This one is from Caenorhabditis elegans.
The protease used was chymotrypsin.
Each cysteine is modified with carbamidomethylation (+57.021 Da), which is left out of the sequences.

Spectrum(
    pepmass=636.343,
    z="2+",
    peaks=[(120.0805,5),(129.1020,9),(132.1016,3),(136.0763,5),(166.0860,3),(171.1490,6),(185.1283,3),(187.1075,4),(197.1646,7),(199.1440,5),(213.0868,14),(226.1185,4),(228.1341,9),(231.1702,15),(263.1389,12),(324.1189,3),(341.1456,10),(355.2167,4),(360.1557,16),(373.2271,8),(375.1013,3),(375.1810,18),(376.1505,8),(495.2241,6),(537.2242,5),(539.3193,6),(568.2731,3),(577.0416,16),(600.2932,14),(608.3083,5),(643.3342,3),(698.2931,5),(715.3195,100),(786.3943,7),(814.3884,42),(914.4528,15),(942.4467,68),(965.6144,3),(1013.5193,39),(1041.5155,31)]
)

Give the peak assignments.
y(1) = 132.1016, int VV-CO = 171.1490, int VV = 199.1440, int PQ = 226.1185, int VQ = 228.1341, y(2) = 231.1702, int PQD = 341.1456, b(3) = 375.1810, int PQDVQ = 568.2731, b(5) = 600.2932, b(6)-NH3 = 698.2931, b(6) = 715.3195, a(7) = 786.3943, b(7) = 814.3884, a(8) = 914.4528, b(8) = 942.4467, a(9) = 1013.5193, b(9) = 1041.5155

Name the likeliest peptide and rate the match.
RSMPQDVQVVL [very high]

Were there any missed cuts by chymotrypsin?
Zero missed sites.

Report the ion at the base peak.
mz=715.3195; ion=b(6); description=the first 6 residues (RSMPQD), charge 1+

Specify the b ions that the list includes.
b3, b5, b6, b7, b8 and b9.